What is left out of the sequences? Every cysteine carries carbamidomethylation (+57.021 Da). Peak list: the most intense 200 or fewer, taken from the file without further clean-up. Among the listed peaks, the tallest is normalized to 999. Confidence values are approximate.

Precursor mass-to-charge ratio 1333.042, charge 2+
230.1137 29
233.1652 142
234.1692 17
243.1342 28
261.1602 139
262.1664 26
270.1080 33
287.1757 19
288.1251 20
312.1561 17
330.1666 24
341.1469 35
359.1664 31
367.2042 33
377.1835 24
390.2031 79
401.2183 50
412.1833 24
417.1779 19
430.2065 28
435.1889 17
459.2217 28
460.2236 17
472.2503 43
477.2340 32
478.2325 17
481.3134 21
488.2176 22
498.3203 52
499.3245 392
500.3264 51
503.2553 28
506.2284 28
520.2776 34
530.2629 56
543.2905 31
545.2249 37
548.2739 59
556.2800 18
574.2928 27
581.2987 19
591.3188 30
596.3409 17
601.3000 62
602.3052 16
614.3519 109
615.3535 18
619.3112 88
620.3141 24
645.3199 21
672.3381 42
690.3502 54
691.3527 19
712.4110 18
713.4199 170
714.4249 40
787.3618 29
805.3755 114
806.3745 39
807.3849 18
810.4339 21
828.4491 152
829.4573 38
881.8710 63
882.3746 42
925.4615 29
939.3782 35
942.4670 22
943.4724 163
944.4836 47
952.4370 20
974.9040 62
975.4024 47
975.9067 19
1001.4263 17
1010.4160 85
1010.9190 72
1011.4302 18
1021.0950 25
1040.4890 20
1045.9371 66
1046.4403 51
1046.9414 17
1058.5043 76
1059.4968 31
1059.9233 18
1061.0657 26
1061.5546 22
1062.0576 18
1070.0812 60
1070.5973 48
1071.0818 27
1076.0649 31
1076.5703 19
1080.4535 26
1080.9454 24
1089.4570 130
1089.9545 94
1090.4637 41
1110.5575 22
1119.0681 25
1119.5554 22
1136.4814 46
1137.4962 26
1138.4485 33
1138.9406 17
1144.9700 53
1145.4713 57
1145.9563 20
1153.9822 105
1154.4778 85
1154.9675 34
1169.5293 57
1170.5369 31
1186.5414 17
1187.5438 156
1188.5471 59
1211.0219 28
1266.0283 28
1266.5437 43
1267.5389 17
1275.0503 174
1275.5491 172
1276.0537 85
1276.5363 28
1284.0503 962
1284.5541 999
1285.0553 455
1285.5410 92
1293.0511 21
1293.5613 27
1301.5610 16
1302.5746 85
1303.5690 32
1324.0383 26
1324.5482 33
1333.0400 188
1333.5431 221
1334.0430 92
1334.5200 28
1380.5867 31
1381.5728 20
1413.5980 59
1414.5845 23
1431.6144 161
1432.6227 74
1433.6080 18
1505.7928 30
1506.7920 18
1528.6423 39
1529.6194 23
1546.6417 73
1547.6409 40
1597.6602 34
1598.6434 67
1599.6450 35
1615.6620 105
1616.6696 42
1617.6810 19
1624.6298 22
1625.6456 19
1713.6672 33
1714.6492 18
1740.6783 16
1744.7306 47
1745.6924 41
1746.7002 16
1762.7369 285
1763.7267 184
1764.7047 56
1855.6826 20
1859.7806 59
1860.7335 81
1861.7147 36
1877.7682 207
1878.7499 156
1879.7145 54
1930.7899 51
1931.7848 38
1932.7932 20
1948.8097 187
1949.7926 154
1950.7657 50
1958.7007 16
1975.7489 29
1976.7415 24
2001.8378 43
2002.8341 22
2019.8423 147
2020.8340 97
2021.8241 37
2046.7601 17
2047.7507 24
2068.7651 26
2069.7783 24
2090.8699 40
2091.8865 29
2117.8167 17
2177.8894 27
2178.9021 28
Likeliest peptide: FLESAAADFS[Phospho]DEDEDDDVDGR[Label:13C(6)]EK[Label:2H(4)] (confidence 99%)
Molecular formula: C100[13C]6H152[2H]4N27O51P | Calculated mass: 2664.0633 Da | Share of listed intensity explained: 74% | Cleavages seen: 18 of 22 | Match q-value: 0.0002 | Protein: Striatin (STRN, O43815) | Location: 236-258 | Neutral mass: 2664.069 Da | Stretches of unproven order: F1-L2, G20-K23
Assignments: SAA internal at 230.11; a2 at 233.17; a2 iso1 at 234.17; LE internal at 243.13; b2 at 261.16; b2 iso1 at 262.17; LES-H2O internal at 312.16; LES internal at 330.17; b3 at 390.20; b4-H2O at 459.22; b4-H2O iso1 at 460.22; b4 at 477.23; b4 iso1 at 478.23; y4-H2O at 481.31; y4 at 499.32; y4 iso1 at 500.33; a5 at 520.28; b5-H2O at 530.26; b5 at 548.27; a6 at 591.32; y5-H2O at 596.34; b6-H2O at 601.30; b6-H2O iso1 at 602.31; y5 at 614.35; y5 iso1 at 615.35; b6 at 619.31; b6 iso1 at 620.31; b7-H2O at 672.34; b7 at 690.35; b7 iso1 at 691.35; y6 at 713.42; y6 iso1 at 714.42; b8-H2O at 787.36; b8 at 805.38; b8 iso1 at 806.37; b8 iso2 at 807.38; y7-H2O at 810.43; y7 at 828.45; y7 iso1 at 829.46; y15-H3PO4(2+) at 881.87; y15-H3PO4(2+) iso1 at 882.37; y8-H2O at 925.46; y16-H3PO4(2+) at 939.38; y8 at 943.47; y8 iso1 at 944.48; b9 at 952.44; y17-H3PO4(2+) at 974.90; y17-H3PO4(2+) iso1 at 975.40; y17-H3PO4(2+) iso2 at 975.91; y18-H3PO4(2+) at 1010.42; y18-H3PO4(2+) iso1 at 1010.92; y9-H2O at 1040.49; y19-H3PO4(2+) at 1045.94; y19-H3PO4(2+) iso1 at 1046.44; y19-H3PO4(2+) iso2 at 1046.94; y9 at 1058.50; y20-H3PO4(2+) at 1089.46; y20-H3PO4(2+) iso1 at 1089.95; y20-H3PO4(2+) iso2 at 1090.46; b11-H3PO4 at 1136.48; y20(2+) at 1138.45; y20(2+) iso1 at 1138.94; y21-H3PO4(2+) at 1153.98; y21-H3PO4(2+) iso1 at 1154.48; y10-H2O at 1169.53; y10-H2O iso1 at 1170.54; y10 at 1187.54; y10 iso1 at 1188.55; precursor-H3PO4(2+) at 1284.05; precursor-H3PO4(2+) iso1 at 1284.55; precursor-H3PO4(2+) iso2 at 1285.06; y11-NH3 at 1285.54; y11 at 1302.57; y11 iso1 at 1303.57; precursor-H2O(2+) at 1324.04; precursor-H2O(2+) iso1 at 1324.55; precursor(2+) at 1333.04; precursor(2+) iso1 at 1333.54; precursor(2+) iso2 at 1334.04; y12-H2O at 1413.60; y12 at 1431.61; y12 iso1 at 1432.62; y13-H2O at 1528.64; y13-NH3 at 1529.62; y13 at 1546.64; y13 iso1 at 1547.64; y14-H3PO4 at 1615.66; y14-H3PO4 iso1 at 1616.67; y14-H3PO4 iso2 at 1617.68; b15-H3PO4 at 1624.63; b15-H3PO4 iso1 at 1625.65; y15-H3PO4 at 1762.74; y15-H3PO4 iso1 at 1763.73; y16-H3PO4 at 1877.77; y17-H3PO4 at 1948.81; y16-NH3 at 1958.70; y16 at 1975.75; y16 iso1 at 1976.74; y18-H3PO4 at 2019.84; y18-H3PO4 iso1 at 2020.83; y18-H3PO4 iso2 at 2021.82; y17 at 2046.76; y17 iso1 at 2047.75; b19-H3PO4 at 2068.77; b19-H3PO4 iso1 at 2069.78; y19-H3PO4 at 2090.87; y19-H3PO4 iso1 at 2091.89; y18 at 2117.82; y20-H3PO4 at 2177.89; y20-H3PO4 iso1 at 2178.90

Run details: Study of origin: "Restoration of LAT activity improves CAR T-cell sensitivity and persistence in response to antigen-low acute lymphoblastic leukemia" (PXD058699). The specimen is from Homo sapiens. Recorded for this sample: strain: Jurkat (CD22BBz CAR clone) co-incubated with NALM6; material: cells; time: 15 min co-incubation; extract: phosphopeptides (TiO2 and Fe-NTA enrichment); fraction: high pH fraction 6. For digestion, trypsin was used. The peptide ions were fragmented by HCD; the mass spectrometer was Q Exactive HF-X.